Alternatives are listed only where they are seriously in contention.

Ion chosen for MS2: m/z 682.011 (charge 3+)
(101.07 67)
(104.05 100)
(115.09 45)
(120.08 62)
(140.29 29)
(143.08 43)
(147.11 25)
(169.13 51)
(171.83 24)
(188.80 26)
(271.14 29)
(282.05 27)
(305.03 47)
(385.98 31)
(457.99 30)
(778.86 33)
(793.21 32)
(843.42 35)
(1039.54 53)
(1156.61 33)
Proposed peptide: AAQQSLAFGMPVSIEHTEK (0.90)
Theoretical neutral mass: 2043.0095 Da | Cleavages seen: 5 of 18 | Protein's organism: Bacillus subtilis | Residues whose order the peaks leave open: Q4-M10, P11-V12, S13-E18
Peak assignments:
ion	m/z
Imm-Q	101.07
Imm-M	104.05
a2	115.09
Imm-F	120.08
b2	143.08
y1	147.11
b3	271.14
y7	843.42
y9	1039.54

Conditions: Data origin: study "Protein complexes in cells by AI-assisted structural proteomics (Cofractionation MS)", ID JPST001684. The sample comes from Bacillus subtilis subsp. subtilis str. 168. Conditions of this sample: strain: 168. The proteins underwent trypsin digestion. Measured on Q Exactive.